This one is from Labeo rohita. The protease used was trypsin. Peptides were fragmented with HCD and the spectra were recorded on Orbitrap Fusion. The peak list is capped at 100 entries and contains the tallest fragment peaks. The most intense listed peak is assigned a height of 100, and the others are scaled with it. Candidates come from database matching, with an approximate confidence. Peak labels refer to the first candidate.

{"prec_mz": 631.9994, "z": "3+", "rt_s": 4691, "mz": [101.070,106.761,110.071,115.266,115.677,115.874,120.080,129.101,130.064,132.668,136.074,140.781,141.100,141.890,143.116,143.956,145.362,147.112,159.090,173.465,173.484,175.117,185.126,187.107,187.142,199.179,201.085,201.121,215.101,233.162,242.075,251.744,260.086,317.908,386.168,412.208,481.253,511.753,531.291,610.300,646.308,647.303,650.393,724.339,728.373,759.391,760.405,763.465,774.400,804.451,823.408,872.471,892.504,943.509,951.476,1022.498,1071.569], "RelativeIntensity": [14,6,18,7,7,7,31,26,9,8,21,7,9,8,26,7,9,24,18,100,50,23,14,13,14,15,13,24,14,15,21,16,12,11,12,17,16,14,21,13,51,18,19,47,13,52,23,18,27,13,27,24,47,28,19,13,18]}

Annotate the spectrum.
{"y(1)": 175.117, "y(4)": 531.291, "y(5)": 646.308, "y(6)": 759.391, "y(7)": 872.471, "y(8)": 943.509, "y(9)": 1071.569, "b(4)": 481.253, "b(5)": 610.300, "b(6)": 724.339, "b(7)": 823.408, "b(7)(2+)": 412.208, "b(8)": 951.476, "b(9)": 1022.498, "b(9)(2+)": 511.753, "Imm-Q": 101.070, "Imm-H": 110.071}

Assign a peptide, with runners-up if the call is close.
HVMIENVQALLDVEQR
Match confidence: secure, 99%

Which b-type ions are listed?
b4, b5, b6, b7, b8 and b9.

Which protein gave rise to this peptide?
Carboxypeptidase A1 (ROHU_007428, A0A498NWE3), residues 86 to 101.

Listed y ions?
y1, y4, y5, y6, y7, y8 and y9.